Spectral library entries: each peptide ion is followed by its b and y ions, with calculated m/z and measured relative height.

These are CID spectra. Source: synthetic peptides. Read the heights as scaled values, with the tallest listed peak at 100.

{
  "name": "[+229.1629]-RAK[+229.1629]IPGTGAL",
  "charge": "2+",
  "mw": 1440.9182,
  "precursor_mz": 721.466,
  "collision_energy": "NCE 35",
  "mz": [655.919,927.650,515.282,591.890,620.401,541.366,1056.661,814.566,386.271,512.855,628.366,985.624,528.834,1182.772,361.208,457.308,1081.725],
  "intensity": [100.0,25.0,24.0,23.0,23.0,8.0,8.0,7.0,5.0,4.0,4.0,3.0,2.0,2.0,1.0,1.0,1.0],
  "annotation": ["b9++","b4+","y6+","b7++","b8++","b6++","y9+","b3+","b1+","b5++","y7+","y8+","y9++","b7+","y4+","b2+","b6+"]
}

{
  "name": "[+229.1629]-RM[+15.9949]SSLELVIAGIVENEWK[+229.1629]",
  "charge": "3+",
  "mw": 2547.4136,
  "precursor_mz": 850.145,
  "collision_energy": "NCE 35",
  "mz": [807.976,701.900,872.497,673.389,994.040,758.442,805.441,820.455,581.329,1033.552,376.276,934.483,562.355,929.519,637.871,1203.657,691.398,1087.080,800.469,1274.734,694.393,707.371,743.927,475.252,531.794,620.339,1161.650,573.821,1146.636,602.332,1062.582,1345.771,346.202,386.271,517.279,921.532,965.048,1082.082,1387.778,467.745,864.990,949.497,1008.564,1402.793,1515.877],
  "intensity": [100.0,97.2,94.4,91.7,80.6,77.8,69.4,58.3,47.2,47.2,44.4,44.4,38.9,36.1,30.6,30.6,27.8,27.8,22.2,22.2,16.7,16.7,16.7,13.9,13.9,13.9,13.9,11.1,11.1,8.3,8.3,8.3,5.6,5.6,5.6,5.6,5.6,5.6,5.6,2.8,2.8,2.8,2.8,2.8,2.8],
  "annotation": ["b13++","b11++","b14++","b10++","b16++","b12++","y4+","b5+","b8++","y6+","y1+","y5+","y2+","b15++","b9++","y8+","y3+","b17++","y12++","b9+","y10++","b4+","y11++","b6++","b7++","b3+","b8+","y7++","y7+","y8++","b7+","b10+","y3++","b1+","y6++","y14++","y15++","y17++","y10+","y5++","y13++","b6+","y16++","b11+","b12+"]
}

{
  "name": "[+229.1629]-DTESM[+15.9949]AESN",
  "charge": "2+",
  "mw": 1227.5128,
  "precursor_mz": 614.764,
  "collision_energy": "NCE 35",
  "mz": [1009.435,575.287,220.093,809.355,567.208,1096.467,880.392,420.173,349.135,446.245,654.240,662.319,345.197,783.283],
  "intensity": [100.0,71.9,49.4,43.8,38.2,32.6,27.0,25.8,18.0,16.9,13.5,13.5,5.6,3.4],
  "annotation": ["b7+","b3+","y2+","b5+","y5+","b8+","b6+","y4+","y3+","b2+","y6+","b4+","b1+","y7+"]
}

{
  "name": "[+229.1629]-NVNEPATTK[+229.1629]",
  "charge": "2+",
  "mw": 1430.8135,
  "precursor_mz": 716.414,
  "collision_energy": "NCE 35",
  "mz": [686.367,746.461,989.547,344.213,557.324,376.276,443.282,477.323,578.371,1088.615,649.408,854.457,875.504,1056.552,955.505,544.811,783.420,495.277,325.208],
  "intensity": [100.0,99.0,34.0,28.0,26.0,22.0,19.0,16.0,16.0,16.0,14.0,10.0,10.0,7.0,6.0,3.0,3.0,2.0,1.0],
  "annotation": ["b4+","y5+","y7+","b1+","b3+","y1+","b2+","y2+","y3+","y8+","y4+","b6+","y6+","b8+","b7+","y8++","b5+","y7++","y4++"]
}

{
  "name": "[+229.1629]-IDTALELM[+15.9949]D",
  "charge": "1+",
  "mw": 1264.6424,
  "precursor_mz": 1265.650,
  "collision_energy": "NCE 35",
  "mz": [872.493,985.577,743.450,1132.612,630.366,458.281,559.329,923.403],
  "intensity": [100.0,90.0,40.0,38.0,24.0,20.0,10.0,1.0],
  "annotation": ["b6+","b7+","b5+","b8+","b4+","b2+","b3+","y8+"]
}

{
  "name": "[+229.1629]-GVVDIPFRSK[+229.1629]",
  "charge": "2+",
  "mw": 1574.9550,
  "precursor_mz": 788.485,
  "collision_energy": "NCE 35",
  "mz": [600.355,976.614,488.811,600.851,863.530,713.440,386.260,1091.641,1190.709,485.328,766.477,463.308,287.192,376.276,557.335,619.409,432.269,546.324,645.393,1113.662,1200.694,957.561,1289.778],
  "intensity": [100.0,84.0,38.0,30.0,26.0,15.0,11.0,7.0,7.0,6.0,6.0,5.0,4.0,4.0,3.0,3.0,2.0,2.0,2.0,2.0,2.0,1.0,1.0],
  "annotation": ["b4+","y6+","y6++","b9++","y5+","b5+","b2+","y7+","y8+","b3+","y4+","y2+","b1+","y1+","b8++","y3+","y5++","y7++","y9++","b8+","b9+","b7+","y9+"]
}

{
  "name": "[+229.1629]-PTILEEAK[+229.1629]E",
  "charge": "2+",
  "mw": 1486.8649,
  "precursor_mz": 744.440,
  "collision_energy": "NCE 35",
  "mz": [670.913,947.525,576.355,541.355,834.441,705.398,912.524,654.439,783.481,428.271,505.318,1060.609,983.561,1161.656],
  "intensity": [100.0,46.0,32.0,31.0,26.0,25.0,24.0,23.0,23.0,17.0,12.0,12.0,11.0,6.0],
  "annotation": ["b8++","y6+","y3+","b3+","y5+","y4+","b6+","b4+","b5+","b2+","y2+","y7+","b7+","y8+"]
}

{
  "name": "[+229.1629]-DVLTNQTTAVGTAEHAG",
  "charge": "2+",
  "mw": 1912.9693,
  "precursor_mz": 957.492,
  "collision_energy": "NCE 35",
  "mz": [884.457,1272.700,919.976,1630.849,1173.631,642.284,900.499,557.350,1102.594,345.197,741.353,1001.547,772.440,913.437,1329.721,1357.634,444.266,812.390,658.397,1430.769,1501.806,1014.485,1256.587,1569.787,785.397,1470.718,284.135,484.215,585.263,413.178,1142.544,628.797,735.863,679.321],
  "intensity": [100.0,64.3,60.2,32.6,31.6,24.5,19.4,17.3,16.3,15.3,15.3,13.3,11.2,11.2,11.2,11.2,10.2,10.2,9.2,9.2,8.2,7.1,7.1,7.1,6.1,6.1,4.1,4.1,4.1,3.1,3.1,2.0,2.0,1.0],
  "annotation": ["b15++","b10+","b16++","b14+","b9+","y7+","b6+","b3+","b8+","b1+","y8+","b7+","b5+","y10+","b11+","y14+","b2+","y9+","b4+","b12+","b13+","y11+","y13+","y16+","y16++","y15+","y3+","y5+","y6+","y4+","y12+","y13++","y15++","y14++"]
}

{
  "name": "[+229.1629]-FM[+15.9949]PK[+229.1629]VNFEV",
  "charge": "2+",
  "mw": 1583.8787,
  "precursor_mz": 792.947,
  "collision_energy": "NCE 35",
  "mz": [734.407,1061.619,669.886,596.352,377.239,524.274,489.796,539.330,1208.655,604.831,508.240,621.327,964.567,978.585,1077.653,1191.696,394.197,531.313,607.309,1338.764],
  "intensity": [100.0,41.1,36.7,31.1,24.4,18.9,16.7,11.1,11.1,7.8,2.2,2.2,2.2,2.2,2.2,2.2,1.1,1.1,1.1,1.1],
  "annotation": ["b8++","y7+","b7++","b6++","b1+","b2+","b4++","b5++","y8+","y8++","y4+","b3+","y6+","b4+","b5+","b6+","y3+","y7++","y5+","b7+"]
}

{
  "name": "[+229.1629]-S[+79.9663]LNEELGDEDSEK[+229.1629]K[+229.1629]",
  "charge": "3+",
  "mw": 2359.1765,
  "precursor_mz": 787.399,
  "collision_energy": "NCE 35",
  "mz": [475.308,597.343,739.909,376.276,1052.486,733.534,982.515,683.367,532.821,804.430,753.338,925.973,882.381,367.270,1167.513,397.169,654.856,868.951,995.465,1411.583,624.296,949.608,1064.635,992.961,431.792,1296.556,510.253,862.576,1193.678,1365.726],
  "intensity": [100.0,71.0,40.0,33.0,31.0,30.0,30.0,22.0,18.0,18.0,16.0,13.0,11.0,10.0,10.0,9.0,9.0,7.0,7.0,7.0,6.0,5.0,5.0,4.0,3.0,3.0,2.0,2.0,2.0,1.0],
  "annotation": ["y4++","y6++","y9++","y1+","b7+","y2+","y13++","y8++","y5++","y10++","b4+","y12++","b5+","y2++","b8+","b1+","y7++","y11++","b6+","b10+","b3+","y4+","y5+","b13++","y3++","b9+","b2+","y3+","y6+","y8+"]
}